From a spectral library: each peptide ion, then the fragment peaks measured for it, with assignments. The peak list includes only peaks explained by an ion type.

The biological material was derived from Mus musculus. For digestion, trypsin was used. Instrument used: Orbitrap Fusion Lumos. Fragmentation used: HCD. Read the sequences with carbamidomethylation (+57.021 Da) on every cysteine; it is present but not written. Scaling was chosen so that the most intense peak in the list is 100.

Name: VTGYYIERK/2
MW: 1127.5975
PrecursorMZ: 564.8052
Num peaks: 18
129.102 24 y1-H2O
130.086 12 y1-NH3
136.075 25 immonium Y
147.113 10 y1
173.128 53 a2
201.123 34 b2
240.134 25 b3-H2O
432.254 9 y3
436.237 11 y6^2
464.751 23 y7^2
465.250 25 y7^2 isotope
515.270 44 y8^2
545.342 27 y4
556.297 22 parent-NH3^2
708.402 63 y5
871.469 15 y6
928.489 100 y7
1029.541 37 y8
How sure: almost certain, 99%

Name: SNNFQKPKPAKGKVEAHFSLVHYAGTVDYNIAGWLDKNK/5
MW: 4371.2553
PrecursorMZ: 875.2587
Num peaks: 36
159.092 11 immonium W
202.082 13 b2
261.156 8 y2
316.127 7 b3
389.251 15 y3
430.736 6 y7^2
463.194 10 b4
466.252 12 y8^2
504.280 13 y4
617.360 17 y5
620.849 7 b11^2
621.345 9 b17^3
713.402 6 b13^2
737.067 7 b20^3
803.438 15 y6
815.763 8 b22^3
843.436 6 y7-NH3
860.461 68 y7
882.955 8 y16^2
883.445 10 y23^3
914.488 16 y8-NH3
931.495 95 y8
964.485 9 y17^2
1033.006 8 y18^2
1033.516 14 y18^2 isotope
1044.563 18 y9
1072.240 16 b29^3
1095.562 9 b10-NH3
1110.248 41 b30^3
1110.573 100 b30^3 isotope
1154.619 17 b21^2
1155.125 30 b21^2 isotope
1158.621 10 y10
1223.661 8 b11-NH3
1436.714 6 y12
1437.718 7 y12 isotope
How sure: almost certain, 99%

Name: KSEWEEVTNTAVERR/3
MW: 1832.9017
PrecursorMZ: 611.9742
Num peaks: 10
166.113 10 y2^2
175.118 12 y1
523.290 11 y9^2
605.970 15 parent-H2O^3
606.299 34 parent-NH3^3
652.332 28 y11^2
745.373 39 y12^2
809.890 38 y13^2
844.403 14 y14-H2O^2
853.408 100 y14^2
How sure: almost certain, 99%

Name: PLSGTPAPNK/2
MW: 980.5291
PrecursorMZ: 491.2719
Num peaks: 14
129.102 21 y1-H2O
147.112 9 y1
183.149 78 a2
211.143 35 b2
358.209 53 y3
438.236 10 b5-H2O
482.268 13 parent-H2O^2
482.762 17 parent-NH3^2
509.267 9 y5-NH3
526.297 36 y5
684.368 15 y7
753.388 12 y8-H2O
771.398 100 y8
884.484 28 y9
How sure: almost certain, 99%